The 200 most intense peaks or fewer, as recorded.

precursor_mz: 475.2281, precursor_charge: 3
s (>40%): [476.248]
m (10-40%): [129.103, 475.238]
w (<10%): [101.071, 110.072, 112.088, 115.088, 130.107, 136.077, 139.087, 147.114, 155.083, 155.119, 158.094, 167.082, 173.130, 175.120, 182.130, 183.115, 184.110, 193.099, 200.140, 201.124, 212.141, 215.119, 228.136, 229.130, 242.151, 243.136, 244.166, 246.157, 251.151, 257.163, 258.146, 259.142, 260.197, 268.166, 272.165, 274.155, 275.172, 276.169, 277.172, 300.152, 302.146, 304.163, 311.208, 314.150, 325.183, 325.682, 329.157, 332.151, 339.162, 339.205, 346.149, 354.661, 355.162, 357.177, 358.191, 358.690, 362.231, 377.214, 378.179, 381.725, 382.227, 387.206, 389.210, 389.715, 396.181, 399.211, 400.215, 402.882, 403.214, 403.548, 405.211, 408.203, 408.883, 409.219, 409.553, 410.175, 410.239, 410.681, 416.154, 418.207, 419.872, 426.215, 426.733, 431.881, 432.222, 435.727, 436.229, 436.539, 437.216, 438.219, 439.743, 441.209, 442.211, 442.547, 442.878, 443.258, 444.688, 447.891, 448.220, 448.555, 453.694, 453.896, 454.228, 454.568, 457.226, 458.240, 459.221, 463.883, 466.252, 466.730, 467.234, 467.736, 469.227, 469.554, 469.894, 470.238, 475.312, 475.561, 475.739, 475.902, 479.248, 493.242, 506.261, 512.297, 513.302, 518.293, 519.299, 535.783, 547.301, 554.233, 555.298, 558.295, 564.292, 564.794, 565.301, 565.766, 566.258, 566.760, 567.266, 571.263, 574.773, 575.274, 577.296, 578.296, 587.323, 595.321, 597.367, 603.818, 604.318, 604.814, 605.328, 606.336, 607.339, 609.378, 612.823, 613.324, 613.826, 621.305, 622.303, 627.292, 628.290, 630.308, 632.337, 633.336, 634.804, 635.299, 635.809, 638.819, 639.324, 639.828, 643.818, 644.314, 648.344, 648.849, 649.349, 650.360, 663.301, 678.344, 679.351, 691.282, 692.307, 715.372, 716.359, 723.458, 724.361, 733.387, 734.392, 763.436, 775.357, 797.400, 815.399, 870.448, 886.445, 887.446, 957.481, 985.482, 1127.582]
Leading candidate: M[Oxidation]KYDHQSIETR
Confidence: 99%
Mods: oxidation on M1
Chemical formula: C59H94N18O21S
Bonds covered: 10 of 10
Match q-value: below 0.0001
Precursor neutral mass: 1422.662 Da
Stretches of unproven order: none
Assignments: 101.071: Q immonium; 110.072: H immonium; 112.088: R-NH3 immonium; 136.077: Y immonium; 158.094: y1-NH3; 175.120: y1; 212.141: b2-CH4SO; 259.142: y2-NH3; 276.169: y2; 277.172: y2 M+1; 346.149: b5++; 358.191: y6-H2O++; 358.690: y6-H2O++ M+1; 405.211: y3; 410.175: b6++; 410.681: b6++ M+1; 426.215: y10+++; 435.727: y7++; 436.229: y7++ M+1; 444.688: b7-H2O++; 453.694: b7++; 453.896: precursor-CH4SO+++; 454.228: precursor-CH4SO+++ M+1; 469.227: precursor-H2O+++; 469.554: precursor-NH3+++; 493.242: y8++; 518.293: y4; 519.299: y4 M+1; 554.233: b4; 565.766: y9-H2O++; 566.258: y9-NH3++; 566.760: y9-NH3++ M+1; 567.266: y9-NH3++ M+2; 574.773: y9++; 575.274: y9++ M+1; 587.323: y5-H2O; 605.328: y5; 606.336: y5 M+1; 607.339: y5 M+2; 627.292: b5-CH4SO; 628.290: b5-CH4SO M+1; 630.308: y10-NH3++; 638.819: y10++; 639.324: y10++ M+1; 639.828: y10++ M+2; 715.372: y6-H2O; 716.359: y6-NH3; 733.387: y6; 734.392: y6 M+1; 870.448: y7; 985.482: y8

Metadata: Species listed for the study: Nitratidesulfovibrio vulgaris str. Hildenborough and Methanococcus maripaludis S2. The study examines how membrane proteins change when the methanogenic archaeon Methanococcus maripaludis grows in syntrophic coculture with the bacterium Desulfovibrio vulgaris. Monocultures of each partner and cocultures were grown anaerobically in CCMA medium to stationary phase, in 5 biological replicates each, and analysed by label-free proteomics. Sample conditions: material: whole cells; medium: CCMA medium, anaerobic, 37 °C; time: stationary phase. Proteins were proteolysed with trypsin. Setup: Orbitrap Exploris 480, HCD.